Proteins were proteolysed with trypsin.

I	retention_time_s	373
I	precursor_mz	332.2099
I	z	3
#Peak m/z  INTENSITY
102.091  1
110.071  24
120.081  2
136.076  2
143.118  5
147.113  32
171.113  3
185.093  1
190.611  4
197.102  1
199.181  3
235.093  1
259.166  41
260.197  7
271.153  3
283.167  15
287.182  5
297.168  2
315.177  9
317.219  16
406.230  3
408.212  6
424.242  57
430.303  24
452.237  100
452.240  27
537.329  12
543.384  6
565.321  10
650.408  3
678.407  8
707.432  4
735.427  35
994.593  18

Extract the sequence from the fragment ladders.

The neutral mass calculated from the precursor m/z 332.2099 and charge 3+ is 993.608 Da.

y ladder (C-terminus first), start = water + proton (19.018):
y1 147.113: +128.095 = K
y2 260.197: +113.084 = L/I
y3 317.219: +57.022 = G
y4 430.303: +113.084 = L/I
y5 543.384: +113.081 = L/I
Step from the final y ion to the whole peptide (MH+): 451.23 = an unassigned stretch

b fragments, read from the N-terminus, starting with one proton (1.007):
b(n) 315.177: +314.170 = tentatively K + W, order unknown
b(n) 452.237: +137.060 = H
b(n) 565.321: +113.084 = L/I
b(n) 678.407: +113.086 = L/I
b(n) 735.427: +57.020 = G
What remains between the final b ion and the whole peptide (MH+, less water)? 241.18 = tentatively K + L/I, order unknown

Together the steps give [314.170 Da]HLLGLK, with each open stretch written as its mass. Leu and Ile weigh the same, so both are written L.

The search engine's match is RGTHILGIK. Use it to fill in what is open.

314.170: RGT, 314.170 by calculation
Total: 993.608 Da calculated, 993.608 Da from the precursor.

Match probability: 0.99
Fragment annotation: 110.071 = H immonium | 143.118 = internal-LG-28 | 147.113 = y1 | 171.113 = internal-LG | 197.102 = b2-17 | 260.197 = y2 | 283.167 = b5^2+ | 287.182 = a3 | 297.168 = b3-18 | 315.177 = b3 | 317.219 = y3 | 424.242 = a4 | 430.303 = y4 | 452.237 = b4 | 537.329 = a5 | 543.384 = y5 | 565.321 = b5 | 650.408 = a6 | 678.407 = b6 | 707.432 = a7 | 735.427 = b7